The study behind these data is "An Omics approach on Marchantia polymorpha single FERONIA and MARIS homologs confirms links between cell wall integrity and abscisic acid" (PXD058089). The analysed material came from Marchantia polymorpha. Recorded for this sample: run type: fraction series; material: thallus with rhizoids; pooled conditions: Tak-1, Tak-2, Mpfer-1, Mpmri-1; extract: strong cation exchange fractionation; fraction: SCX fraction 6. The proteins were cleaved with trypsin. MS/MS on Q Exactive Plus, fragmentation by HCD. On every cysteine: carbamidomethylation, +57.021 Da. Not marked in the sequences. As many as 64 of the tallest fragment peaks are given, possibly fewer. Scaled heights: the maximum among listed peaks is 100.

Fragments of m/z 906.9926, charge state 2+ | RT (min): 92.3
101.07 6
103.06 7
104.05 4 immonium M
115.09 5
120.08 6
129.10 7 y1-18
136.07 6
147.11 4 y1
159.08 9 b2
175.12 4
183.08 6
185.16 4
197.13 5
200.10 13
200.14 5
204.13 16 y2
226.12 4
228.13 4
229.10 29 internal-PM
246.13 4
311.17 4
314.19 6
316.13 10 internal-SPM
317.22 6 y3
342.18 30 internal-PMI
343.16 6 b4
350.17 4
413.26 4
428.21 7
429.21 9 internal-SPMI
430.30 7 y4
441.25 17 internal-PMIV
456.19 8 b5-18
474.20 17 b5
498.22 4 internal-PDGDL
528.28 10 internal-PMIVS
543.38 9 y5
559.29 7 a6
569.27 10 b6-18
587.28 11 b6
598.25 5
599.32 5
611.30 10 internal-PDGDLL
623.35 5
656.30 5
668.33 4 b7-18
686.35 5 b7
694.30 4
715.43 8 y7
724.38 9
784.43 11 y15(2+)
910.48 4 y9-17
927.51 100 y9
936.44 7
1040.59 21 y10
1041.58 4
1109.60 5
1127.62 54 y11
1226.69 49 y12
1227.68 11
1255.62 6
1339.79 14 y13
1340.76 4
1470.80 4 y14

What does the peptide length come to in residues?
Residues: 18.

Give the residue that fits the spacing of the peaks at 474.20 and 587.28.
Taking the difference yields 113.08, in agreement with leucine or isoleucine (L/I), residue mass 113.08.

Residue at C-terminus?
Residue: lysine (K).

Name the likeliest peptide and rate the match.
- SASPMIVSLPDGDLLLGK 99%

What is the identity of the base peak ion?
What appears at m/z 927.51 is y9, namely the last 9 residues (PDGDLLLGK), charge 1+.

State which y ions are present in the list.
y1, y2, y3, y4, y5, y7, y9, y10, y11, y12, y13, y14 and y15.

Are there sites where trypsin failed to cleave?
Zero.